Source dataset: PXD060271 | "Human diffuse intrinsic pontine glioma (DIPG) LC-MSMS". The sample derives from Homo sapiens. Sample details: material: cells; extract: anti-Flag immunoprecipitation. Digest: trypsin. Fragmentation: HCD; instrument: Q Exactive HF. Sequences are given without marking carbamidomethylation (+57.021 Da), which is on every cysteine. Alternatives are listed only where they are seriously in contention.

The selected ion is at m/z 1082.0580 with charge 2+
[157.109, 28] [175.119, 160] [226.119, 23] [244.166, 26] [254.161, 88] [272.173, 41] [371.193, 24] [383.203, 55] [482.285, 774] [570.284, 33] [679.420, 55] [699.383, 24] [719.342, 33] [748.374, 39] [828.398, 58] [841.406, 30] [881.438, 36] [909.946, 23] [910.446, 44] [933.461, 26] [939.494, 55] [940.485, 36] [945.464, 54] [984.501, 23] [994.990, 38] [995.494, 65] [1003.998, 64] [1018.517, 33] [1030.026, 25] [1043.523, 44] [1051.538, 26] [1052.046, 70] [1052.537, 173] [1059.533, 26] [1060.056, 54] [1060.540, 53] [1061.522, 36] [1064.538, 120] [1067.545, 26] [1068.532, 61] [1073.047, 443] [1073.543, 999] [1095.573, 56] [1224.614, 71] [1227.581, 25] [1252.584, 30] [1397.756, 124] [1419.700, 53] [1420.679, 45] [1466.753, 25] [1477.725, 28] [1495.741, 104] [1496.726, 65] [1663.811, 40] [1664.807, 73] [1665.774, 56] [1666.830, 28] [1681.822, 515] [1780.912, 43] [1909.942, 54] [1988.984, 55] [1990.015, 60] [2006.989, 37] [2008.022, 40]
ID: RPENSLLEETLHFDHAVR, probability 99%
Theoretical neutral mass: 2162.0869 Da | Error: +6.7 ppm | Intensity explained: 70% | Backbone bonds with an ion: 12 of 17 | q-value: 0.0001 | From protein: U3 small nucleolar ribonucleoprotein protein MPP10 (MPHOSPH10, O00566) | Location: 395-412 | Observed mass: 2162.101 Da
Peak annotations: 157.109 -> y1-H2O, 175.119 -> y1, 254.161 -> b2, 383.203 -> b3, 482.285 -> y4, 841.406 -> b14^2, 881.438 -> y7, 909.946 -> b15^2, 910.446 -> b15^2 isotope, 939.494 -> b8, 945.464 -> b16^2, 994.990 -> b17^2, 995.494 -> y17-NH3^2, 1003.998 -> y17^2, 1068.532 -> b9, 1073.047 -> precursor-H2O^2, 1073.543 -> precursor-NH3^2, 1095.573 -> y9, 1224.614 -> y10, 1466.753 -> y12, 1663.811 -> b14-H2O, 1664.807 -> b14-NH3, 1666.830 -> y14, 1681.822 -> b14, 1780.912 -> y15, 1909.942 -> y16, 1988.984 -> b17, 2006.989 -> y17